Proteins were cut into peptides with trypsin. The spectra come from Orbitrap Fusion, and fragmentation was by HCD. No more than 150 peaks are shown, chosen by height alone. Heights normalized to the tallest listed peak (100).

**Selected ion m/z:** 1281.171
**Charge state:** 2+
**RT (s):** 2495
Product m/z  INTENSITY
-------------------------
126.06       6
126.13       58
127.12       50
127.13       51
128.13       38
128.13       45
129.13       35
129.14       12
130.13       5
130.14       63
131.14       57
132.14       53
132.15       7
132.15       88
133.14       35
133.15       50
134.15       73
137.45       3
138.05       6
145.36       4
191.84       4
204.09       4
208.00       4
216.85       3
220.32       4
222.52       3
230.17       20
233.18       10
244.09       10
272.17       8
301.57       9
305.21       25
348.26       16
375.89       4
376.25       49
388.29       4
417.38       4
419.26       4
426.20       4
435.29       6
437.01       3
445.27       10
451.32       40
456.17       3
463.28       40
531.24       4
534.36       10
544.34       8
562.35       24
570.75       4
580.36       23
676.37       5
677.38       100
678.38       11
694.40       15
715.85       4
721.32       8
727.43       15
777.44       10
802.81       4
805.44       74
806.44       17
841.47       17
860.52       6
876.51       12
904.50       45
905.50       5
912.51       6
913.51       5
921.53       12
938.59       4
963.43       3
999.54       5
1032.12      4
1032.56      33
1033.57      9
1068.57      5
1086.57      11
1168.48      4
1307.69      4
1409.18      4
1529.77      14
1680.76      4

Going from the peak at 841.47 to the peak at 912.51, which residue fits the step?
Peak-to-peak difference 71.04; matches alanine (A), residue mass 71.04.

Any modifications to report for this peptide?
Yes, it bears a TMTpro tag on the N-terminus and a TMTpro tag on K19.

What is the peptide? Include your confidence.
  (+304.21)-ASVDQVQPSTSASSANFEK(+304.21), firm

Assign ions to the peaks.
451.32 -> y1+, 580.36 -> y2+, 727.43 -> y3+, 841.47 -> y4+, 912.51 -> y5+, 999.54 -> y6+, 1086.57 -> y7+, 1529.77 -> y12+, 376.25 -> b1+, 463.28 -> b2+, 562.35 -> b3+, 677.38 -> b4+, 805.44 -> b5+, 904.50 -> b6+, 1032.56 -> b7+, 1068.57 -> y7-H2O+, 445.27 -> b2-H2O+, 544.34 -> b3-H2O+, 348.26 -> a1+, 435.29 -> a2+, 534.36 -> a3+, 777.44 -> a5+, 876.51 -> a6+, 244.09 -> internal DQ, 531.24 -> internal PSTSAS, 305.21 -> intact tag, 126.13 -> reporter ion, 127.12 -> reporter ion, 127.13 -> reporter ion, 128.13 -> reporter ion, 128.13 -> reporter ion, 129.13 -> reporter ion, 129.14 -> reporter ion, 130.13 -> reporter ion, 130.14 -> reporter ion, 131.14 -> reporter ion, 132.14 -> reporter ion, 132.15 -> reporter ion, 132.15 -> reporter ion, 133.14 -> reporter ion, 133.15 -> reporter ion, 134.15 -> reporter ion, 678.38 -> b4+ isotope, 806.44 -> b5+ isotope, 905.50 -> b6+ isotope, 913.51 -> y5+ isotope, 1033.57 -> b7+ isotope

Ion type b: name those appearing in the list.
b1, b2, b3, b4, b5, b6 and b7.